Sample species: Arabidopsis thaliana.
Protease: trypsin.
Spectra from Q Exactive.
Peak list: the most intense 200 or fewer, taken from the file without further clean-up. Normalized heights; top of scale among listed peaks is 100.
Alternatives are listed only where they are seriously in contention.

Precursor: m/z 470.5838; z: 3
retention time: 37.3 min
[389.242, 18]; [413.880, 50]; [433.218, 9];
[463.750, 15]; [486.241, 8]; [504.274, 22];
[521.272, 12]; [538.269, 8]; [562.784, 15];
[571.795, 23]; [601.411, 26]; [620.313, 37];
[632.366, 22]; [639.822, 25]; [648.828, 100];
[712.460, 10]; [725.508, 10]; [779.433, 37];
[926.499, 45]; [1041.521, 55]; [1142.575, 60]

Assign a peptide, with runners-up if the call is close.
IGPTDFFKDLEK, high

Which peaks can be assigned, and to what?
648.828: y_11++; 1142.575: y_9+; 1041.521: y_8+; 413.880: y_10+++; 926.499: y_7+; 620.313: y_10++; 779.433: y_6+; 639.822: y_11-H2O++; 571.795: y_9++; 632.366: y_5+; 504.274: y_4+; 389.242: y_3+; 562.784: y_9-H2O++; 463.750: y_7++; 521.272: y_8++; 538.269: internal DFFK